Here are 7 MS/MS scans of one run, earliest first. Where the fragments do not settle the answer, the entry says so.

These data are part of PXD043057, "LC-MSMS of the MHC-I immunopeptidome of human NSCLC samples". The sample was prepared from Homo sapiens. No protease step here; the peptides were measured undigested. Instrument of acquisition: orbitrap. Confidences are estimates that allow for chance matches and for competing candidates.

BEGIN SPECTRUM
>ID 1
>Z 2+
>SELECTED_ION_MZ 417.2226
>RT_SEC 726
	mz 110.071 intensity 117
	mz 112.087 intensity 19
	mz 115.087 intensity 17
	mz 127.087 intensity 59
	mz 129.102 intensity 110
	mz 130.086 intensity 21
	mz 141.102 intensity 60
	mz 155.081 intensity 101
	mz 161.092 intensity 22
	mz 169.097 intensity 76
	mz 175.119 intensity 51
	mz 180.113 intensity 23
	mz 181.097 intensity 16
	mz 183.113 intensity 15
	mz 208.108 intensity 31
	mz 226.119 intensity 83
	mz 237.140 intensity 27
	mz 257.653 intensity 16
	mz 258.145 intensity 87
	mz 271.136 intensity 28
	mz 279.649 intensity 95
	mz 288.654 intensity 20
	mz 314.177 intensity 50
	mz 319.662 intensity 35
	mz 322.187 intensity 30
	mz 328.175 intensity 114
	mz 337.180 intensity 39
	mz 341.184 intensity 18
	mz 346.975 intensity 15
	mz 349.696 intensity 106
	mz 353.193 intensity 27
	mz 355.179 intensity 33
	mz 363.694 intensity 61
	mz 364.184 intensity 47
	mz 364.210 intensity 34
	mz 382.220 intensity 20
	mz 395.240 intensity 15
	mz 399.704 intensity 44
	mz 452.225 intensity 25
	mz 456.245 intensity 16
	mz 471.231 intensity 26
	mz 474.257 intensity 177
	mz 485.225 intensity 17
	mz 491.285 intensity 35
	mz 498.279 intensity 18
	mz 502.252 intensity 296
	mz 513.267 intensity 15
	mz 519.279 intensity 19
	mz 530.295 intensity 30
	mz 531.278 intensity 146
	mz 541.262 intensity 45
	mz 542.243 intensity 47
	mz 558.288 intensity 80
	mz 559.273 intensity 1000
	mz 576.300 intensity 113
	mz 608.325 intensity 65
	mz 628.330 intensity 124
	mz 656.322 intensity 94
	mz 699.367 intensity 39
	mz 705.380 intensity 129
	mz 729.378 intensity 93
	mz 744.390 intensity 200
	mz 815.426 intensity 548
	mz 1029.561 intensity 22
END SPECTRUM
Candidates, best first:
1) QPHRGPAA [70%]
Annotation: 110.07 (immonium H), 112.09 (immonium R-NH3), 127.09 (internal GP-CO), 141.10 (internal PA-CO), 155.08 (internal GP), 161.09 (y(2)), 169.10 (internal PA), 208.11 (b(2)-H2O), 226.12 (b(2)), 258.15 (y(3)), 279.65 (b(5)-H2O++), 288.65 (b(5)++), 328.18 (b(6)-H2O++), 337.18 (b(6)++), 353.19 (y(7)++), 363.69 (b(7)-H2O++), 364.18 (b(7)-NH3++), 382.22 (internal RGPA), 491.29 (a(4)), 502.25 (b(4)-NH3), 519.28 (b(4)), 558.29 (b(5)-H2O), 559.27 (b(5)-NH3), 576.30 (b(5)), 608.33 (y(6)), 656.32 (b(6)-NH3), 705.38 (y(7)), 744.39 (b(7))

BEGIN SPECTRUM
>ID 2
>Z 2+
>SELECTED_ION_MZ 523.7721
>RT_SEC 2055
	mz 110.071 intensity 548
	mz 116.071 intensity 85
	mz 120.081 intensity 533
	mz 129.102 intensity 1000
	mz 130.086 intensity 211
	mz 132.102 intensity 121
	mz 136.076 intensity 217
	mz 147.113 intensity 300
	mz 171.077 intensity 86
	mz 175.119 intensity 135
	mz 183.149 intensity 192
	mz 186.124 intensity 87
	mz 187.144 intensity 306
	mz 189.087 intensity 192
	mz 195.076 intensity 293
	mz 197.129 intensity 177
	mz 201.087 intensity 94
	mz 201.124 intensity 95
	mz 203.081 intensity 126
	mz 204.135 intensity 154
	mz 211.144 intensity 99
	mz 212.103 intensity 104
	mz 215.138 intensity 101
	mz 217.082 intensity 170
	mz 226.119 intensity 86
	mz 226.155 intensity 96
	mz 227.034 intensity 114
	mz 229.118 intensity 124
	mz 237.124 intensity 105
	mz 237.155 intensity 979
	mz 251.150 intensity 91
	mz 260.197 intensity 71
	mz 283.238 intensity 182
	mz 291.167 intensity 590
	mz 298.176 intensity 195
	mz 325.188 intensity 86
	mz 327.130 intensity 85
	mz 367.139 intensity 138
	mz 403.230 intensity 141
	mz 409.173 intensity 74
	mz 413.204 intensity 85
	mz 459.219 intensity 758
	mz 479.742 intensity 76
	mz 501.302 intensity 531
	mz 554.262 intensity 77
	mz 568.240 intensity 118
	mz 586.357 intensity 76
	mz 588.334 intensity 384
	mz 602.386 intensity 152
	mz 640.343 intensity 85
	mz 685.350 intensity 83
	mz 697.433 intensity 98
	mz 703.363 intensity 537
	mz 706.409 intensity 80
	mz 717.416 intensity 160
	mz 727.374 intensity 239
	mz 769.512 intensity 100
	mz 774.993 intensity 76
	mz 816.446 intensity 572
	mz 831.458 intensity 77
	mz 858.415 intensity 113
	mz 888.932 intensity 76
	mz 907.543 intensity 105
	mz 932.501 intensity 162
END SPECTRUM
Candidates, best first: no reliable match

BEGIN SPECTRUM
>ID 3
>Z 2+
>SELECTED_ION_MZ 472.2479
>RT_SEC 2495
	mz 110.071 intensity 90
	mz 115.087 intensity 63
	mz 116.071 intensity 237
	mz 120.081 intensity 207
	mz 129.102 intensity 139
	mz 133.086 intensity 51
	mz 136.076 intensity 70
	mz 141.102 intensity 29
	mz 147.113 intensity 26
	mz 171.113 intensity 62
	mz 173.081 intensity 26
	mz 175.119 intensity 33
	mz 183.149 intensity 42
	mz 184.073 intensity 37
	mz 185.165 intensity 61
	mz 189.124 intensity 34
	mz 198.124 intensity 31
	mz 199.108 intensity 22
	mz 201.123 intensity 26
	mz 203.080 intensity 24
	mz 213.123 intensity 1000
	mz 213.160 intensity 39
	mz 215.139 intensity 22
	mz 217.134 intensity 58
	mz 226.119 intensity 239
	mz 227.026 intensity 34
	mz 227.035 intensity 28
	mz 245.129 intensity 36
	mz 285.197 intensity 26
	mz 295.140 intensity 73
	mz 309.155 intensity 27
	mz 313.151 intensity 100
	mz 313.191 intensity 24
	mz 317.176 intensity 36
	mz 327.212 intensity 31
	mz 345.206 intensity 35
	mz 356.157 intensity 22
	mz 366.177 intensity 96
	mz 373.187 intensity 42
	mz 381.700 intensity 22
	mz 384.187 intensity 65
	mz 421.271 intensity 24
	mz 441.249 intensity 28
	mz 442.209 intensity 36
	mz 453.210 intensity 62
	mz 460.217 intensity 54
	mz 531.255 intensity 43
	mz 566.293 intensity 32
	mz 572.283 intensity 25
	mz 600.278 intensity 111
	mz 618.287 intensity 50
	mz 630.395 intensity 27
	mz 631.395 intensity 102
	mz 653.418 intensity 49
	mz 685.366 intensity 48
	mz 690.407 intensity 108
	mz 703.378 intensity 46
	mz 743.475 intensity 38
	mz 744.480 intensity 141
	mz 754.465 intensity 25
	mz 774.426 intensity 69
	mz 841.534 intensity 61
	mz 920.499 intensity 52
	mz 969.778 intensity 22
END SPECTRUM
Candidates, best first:
1) FPQSASLPP [98%]
Organism: Homo sapiens
Annotation: 116.07 (y(1)), 120.08 (immonium F), 198.12 (internal PQ-CO), 201.12 (internal SL), 213.12 (y(2)), 217.13 (a(2)), 226.12 (internal PQ), 245.13 (b(2)), 295.14 (internal PQS-H2O), 313.15 (internal PQS), 356.16 (b(3)-NH3), 373.19 (b(3)), 384.19 (internal PQSA), 442.21 (b(4)-H2O), 460.22 (b(4)), 531.26 (b(5)), 600.28 (b(6)-H2O), 618.29 (b(6))

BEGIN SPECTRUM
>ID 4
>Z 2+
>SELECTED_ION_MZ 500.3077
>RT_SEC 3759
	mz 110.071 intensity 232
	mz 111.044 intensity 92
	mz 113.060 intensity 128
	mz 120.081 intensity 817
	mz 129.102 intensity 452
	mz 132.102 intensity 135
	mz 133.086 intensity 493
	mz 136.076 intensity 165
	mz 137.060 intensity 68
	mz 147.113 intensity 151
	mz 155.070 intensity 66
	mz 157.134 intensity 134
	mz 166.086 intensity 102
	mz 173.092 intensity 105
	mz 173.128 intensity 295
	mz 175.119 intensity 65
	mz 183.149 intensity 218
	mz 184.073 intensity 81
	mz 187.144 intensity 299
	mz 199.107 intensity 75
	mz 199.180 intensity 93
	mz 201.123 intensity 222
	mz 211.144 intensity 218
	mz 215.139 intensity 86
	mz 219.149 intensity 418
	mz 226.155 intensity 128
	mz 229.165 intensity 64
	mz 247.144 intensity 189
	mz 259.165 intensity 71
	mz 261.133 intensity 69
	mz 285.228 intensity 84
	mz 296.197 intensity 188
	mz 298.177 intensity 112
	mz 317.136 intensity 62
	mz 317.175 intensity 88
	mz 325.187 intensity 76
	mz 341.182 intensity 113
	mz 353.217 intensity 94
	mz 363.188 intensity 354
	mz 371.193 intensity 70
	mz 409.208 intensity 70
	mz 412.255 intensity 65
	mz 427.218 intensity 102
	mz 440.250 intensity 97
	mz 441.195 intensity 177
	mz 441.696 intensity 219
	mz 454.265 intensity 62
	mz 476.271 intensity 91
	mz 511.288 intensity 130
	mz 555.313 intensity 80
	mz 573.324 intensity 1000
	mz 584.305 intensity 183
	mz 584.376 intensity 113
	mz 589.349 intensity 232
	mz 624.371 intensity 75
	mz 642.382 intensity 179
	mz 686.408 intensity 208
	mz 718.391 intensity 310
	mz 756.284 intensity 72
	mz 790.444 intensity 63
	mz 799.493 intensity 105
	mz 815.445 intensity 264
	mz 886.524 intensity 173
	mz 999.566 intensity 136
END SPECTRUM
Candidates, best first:
1) LSLLPLSEK [99%]
Organism: Homo sapiens
Annotation: 129.10 (y(1)-H2O), 147.11 (y(1)), 173.13 (a(2)), 201.12 (b(2)), 296.20 (b(3)-H2O), 298.18 (internal PLS), 363.19 (y(3)), 427.22 (internal PLSE), 476.27 (y(4)), 555.31 (y(5)-H2O), 573.32 (y(5)), 686.41 (y(6)), 799.49 (y(7)), 886.52 (y(8))

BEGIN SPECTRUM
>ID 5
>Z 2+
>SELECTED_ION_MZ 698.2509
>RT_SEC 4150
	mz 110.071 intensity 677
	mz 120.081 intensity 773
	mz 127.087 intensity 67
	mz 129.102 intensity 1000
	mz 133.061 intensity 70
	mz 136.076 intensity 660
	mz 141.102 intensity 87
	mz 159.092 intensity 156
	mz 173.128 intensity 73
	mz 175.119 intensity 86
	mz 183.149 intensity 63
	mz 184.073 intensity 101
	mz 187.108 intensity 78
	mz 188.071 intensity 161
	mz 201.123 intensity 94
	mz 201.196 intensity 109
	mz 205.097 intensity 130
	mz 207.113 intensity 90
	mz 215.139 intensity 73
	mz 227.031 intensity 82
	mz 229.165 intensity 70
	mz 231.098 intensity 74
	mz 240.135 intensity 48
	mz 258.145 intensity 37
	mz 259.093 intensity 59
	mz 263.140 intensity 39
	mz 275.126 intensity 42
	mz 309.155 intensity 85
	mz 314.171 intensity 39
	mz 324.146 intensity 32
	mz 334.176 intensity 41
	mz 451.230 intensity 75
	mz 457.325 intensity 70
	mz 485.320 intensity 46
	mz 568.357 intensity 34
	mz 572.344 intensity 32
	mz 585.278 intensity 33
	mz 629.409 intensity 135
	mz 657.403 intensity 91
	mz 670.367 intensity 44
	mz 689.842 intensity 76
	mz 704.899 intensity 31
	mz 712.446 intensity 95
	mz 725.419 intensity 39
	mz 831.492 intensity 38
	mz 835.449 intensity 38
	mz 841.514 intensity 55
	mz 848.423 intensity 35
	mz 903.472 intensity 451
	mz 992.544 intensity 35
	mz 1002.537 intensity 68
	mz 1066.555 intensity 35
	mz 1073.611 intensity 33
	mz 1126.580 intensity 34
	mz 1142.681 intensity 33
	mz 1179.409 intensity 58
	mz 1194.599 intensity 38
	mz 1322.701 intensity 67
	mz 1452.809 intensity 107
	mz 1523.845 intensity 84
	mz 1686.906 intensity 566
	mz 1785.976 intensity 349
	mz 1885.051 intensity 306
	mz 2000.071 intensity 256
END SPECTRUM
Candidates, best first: unknown

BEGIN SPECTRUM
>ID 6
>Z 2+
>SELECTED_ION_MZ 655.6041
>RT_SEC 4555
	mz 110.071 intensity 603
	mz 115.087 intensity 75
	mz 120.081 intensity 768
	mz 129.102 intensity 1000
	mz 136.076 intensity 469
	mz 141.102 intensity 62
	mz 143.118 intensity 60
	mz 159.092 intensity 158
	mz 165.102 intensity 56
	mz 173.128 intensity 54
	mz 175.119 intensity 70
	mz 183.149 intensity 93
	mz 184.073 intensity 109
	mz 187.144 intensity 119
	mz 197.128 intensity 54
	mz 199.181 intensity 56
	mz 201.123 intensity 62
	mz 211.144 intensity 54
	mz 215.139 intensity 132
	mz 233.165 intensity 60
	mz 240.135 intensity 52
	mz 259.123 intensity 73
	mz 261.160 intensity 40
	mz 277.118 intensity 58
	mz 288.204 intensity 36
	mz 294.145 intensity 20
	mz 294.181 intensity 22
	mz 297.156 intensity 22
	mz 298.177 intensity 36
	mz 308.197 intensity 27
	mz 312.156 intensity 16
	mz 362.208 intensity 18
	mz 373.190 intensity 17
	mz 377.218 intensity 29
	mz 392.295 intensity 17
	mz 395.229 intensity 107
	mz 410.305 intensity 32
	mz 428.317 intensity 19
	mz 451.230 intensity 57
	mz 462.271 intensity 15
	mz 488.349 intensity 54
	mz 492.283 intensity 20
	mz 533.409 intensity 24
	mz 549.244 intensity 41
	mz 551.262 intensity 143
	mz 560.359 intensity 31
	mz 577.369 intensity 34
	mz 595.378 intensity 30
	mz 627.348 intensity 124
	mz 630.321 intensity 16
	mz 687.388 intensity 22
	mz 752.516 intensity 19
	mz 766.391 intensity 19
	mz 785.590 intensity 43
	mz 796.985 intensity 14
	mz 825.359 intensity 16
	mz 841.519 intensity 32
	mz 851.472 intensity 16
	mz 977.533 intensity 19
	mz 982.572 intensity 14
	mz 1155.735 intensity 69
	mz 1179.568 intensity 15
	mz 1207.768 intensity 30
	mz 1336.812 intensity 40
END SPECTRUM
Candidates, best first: unidentified

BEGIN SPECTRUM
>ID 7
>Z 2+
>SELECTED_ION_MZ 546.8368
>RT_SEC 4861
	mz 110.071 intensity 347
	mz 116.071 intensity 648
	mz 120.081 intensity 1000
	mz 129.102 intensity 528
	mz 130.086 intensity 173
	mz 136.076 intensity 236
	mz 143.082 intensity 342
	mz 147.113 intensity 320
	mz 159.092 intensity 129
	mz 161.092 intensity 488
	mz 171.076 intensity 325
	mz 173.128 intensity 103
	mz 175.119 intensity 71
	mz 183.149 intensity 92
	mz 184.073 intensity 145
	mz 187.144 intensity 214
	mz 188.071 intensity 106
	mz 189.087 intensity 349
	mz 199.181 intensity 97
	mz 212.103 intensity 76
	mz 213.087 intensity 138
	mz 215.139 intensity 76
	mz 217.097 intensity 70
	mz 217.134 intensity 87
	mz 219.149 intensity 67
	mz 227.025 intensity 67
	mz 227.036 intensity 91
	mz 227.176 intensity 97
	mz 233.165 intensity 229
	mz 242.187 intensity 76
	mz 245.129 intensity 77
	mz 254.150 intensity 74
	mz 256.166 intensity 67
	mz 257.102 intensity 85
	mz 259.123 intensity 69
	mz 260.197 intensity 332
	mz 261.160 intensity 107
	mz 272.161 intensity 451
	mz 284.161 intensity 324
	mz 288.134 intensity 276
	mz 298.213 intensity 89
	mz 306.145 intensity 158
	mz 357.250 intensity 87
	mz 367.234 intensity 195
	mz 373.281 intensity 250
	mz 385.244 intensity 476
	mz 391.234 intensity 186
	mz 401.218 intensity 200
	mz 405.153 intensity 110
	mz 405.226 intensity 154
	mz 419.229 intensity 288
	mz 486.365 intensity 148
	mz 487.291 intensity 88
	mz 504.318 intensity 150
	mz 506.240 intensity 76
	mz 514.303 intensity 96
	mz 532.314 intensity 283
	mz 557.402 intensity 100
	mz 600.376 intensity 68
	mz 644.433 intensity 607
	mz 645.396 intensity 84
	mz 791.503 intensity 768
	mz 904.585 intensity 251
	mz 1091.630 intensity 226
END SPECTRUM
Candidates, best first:
1) STLFSALLIK [99%]
Organism: Homo sapiens
Annotation: 120.08 (immonium F), 129.10 (y(1)-H2O), 130.09 (y(1)-NH3), 147.11 (y(1)), 161.09 (a(2)), 171.08 (b(2)-H2O), 189.09 (b(2)), 242.19 (y(2)-H2O), 254.15 (internal SAL-H2O), 260.20 (y(2)), 272.16 (internal SAL), 284.16 (b(3)-H2O), 288.13 (internal FSA-H2O), 298.21 (internal ALL), 306.15 (internal FSA), 373.28 (y(3)), 385.24 (internal SALL), 419.23 (internal LFSA), 486.37 (y(4)), 557.40 (y(5)), 644.43 (y(6)), 791.50 (y(7)), 904.59 (y(8))